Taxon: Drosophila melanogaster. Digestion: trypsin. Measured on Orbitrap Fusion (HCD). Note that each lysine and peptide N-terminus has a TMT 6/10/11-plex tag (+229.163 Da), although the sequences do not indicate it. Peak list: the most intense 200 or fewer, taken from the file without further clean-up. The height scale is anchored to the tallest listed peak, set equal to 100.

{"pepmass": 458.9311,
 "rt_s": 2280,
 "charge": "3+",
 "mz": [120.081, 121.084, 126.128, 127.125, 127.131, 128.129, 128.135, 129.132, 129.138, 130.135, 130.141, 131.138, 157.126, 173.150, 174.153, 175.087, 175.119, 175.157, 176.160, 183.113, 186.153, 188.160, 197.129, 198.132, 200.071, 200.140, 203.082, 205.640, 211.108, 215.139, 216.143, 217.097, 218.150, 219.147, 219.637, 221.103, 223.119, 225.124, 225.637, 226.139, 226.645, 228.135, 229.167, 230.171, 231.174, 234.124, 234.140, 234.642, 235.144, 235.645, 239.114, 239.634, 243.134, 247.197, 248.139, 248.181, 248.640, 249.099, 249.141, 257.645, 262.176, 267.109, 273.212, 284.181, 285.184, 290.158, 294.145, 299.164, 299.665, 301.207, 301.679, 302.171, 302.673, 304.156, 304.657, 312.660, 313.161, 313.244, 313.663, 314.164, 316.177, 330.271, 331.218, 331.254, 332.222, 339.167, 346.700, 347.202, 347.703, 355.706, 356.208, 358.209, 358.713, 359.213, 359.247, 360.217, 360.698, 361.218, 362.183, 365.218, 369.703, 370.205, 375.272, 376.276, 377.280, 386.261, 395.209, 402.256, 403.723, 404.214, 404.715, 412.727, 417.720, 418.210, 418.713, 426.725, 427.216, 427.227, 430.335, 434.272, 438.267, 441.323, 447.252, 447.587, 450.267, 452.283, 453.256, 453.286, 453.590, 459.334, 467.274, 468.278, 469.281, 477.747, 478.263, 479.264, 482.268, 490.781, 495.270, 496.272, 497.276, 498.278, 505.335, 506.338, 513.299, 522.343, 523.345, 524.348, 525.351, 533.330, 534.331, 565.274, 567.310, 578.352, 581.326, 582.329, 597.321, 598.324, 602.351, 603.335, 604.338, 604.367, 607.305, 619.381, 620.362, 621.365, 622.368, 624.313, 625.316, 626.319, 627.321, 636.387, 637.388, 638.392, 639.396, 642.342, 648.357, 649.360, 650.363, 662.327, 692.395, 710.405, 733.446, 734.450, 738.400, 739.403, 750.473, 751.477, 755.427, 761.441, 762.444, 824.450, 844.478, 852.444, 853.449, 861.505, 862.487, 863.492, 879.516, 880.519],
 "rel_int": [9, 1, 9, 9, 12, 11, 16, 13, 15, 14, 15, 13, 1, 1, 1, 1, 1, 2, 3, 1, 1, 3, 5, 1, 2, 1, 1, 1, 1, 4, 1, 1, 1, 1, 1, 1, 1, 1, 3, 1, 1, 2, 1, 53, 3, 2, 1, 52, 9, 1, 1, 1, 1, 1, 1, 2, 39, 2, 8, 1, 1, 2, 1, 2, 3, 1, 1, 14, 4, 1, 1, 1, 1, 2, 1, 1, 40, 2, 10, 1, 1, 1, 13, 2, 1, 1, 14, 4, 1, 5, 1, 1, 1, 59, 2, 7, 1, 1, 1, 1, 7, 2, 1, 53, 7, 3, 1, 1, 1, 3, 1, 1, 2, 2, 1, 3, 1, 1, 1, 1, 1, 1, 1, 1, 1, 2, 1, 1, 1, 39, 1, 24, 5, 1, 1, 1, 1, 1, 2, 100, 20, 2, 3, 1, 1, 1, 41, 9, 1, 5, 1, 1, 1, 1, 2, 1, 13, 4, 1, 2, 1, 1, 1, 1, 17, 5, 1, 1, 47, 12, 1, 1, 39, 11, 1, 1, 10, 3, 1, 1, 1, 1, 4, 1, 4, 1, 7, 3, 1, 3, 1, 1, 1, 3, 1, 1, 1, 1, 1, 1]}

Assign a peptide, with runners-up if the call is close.
EHELNFK (0.99)

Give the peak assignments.
immonium F	120.081
immonium F iso1	121.084
reporter ion	126.128
reporter ion	127.125
reporter ion	127.131
reporter ion	128.129
reporter ion	128.135
reporter ion	129.132
reporter ion	129.138
reporter ion	130.135
reporter ion	130.141
reporter ion	131.138
internal LN-CO	200.140
internal EL-CO	215.139
internal EL-CO iso1	216.143
internal EL-H2O	225.124
internal LN	228.135
intact tag	230.171
intact tag iso1	231.174
internal HE-CO	239.114
b(2)-H2O++	239.634
internal EL	243.134
b(2)++	248.640
internal HE-H2O	249.099
b(2)++ iso1	249.141
y(2)++	262.176
internal HE	267.109
b(3)-H2O++	304.156
b(3)-H2O++ iso1	304.657
b(3)++	313.161
b(3)++ iso1	313.663
b(3)++ iso2	314.164
a(1)	331.218
a(1) iso1	332.222
b(1)	359.213
y(1)-NH3	359.247
b(1) iso1	360.217
b(4)-H2O++	360.698
b(1) iso2	361.218
b(4)++	369.703
b(4)++ iso1	370.205
y(1)	376.276
y(1) iso1	377.280
b(5)-H2O++	417.720
b(5)-NH3++	418.210
b(5)-NH3++ iso1	418.713
b(5)++	426.725
b(5)++ iso1	427.227
prec-NH3+++	453.256
prec-NH3+++ iso1	453.590
a(2)	468.278
a(2) iso1	469.281
b(2)-H2O	478.263
b(2)-H2O iso1	479.264
b(2)	496.272
b(2) iso1	497.276
b(2) iso2	498.278
y(2)-H2O	505.335
y(2)-H2O iso1	506.338
y(2)	523.345
y(2) iso1	524.348
y(2) iso2	525.351
a(3)	597.321
a(3) iso1	598.324
b(3)-H2O	607.305
y(3)-H2O	619.381
y(3)-NH3	620.362
y(3)-NH3 iso1	621.365
y(3)-NH3 iso2	622.368
b(3)	625.316
b(3) iso1	626.319
b(3) iso2	627.321
y(3)	637.388
y(3) iso1	638.392
y(3) iso2	639.396
a(4)	710.405
y(4)-NH3	733.446
y(4)-NH3 iso1	734.450
b(4)	738.400
b(4) iso1	739.403
y(4)	750.473
y(4) iso1	751.477
a(5)	824.450
b(5)	852.444
b(5) iso1	853.449
y(5)-H2O	861.505
y(5)-NH3	862.487
y(5)-NH3 iso1	863.492
y(5)	879.516
y(5) iso1	880.519

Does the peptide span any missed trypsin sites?
No site was missed.

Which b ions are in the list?
b1, b2, b3, b4 and b5.

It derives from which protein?
TEP1-F (Tep4, M9PDR0), residues 391 to 397.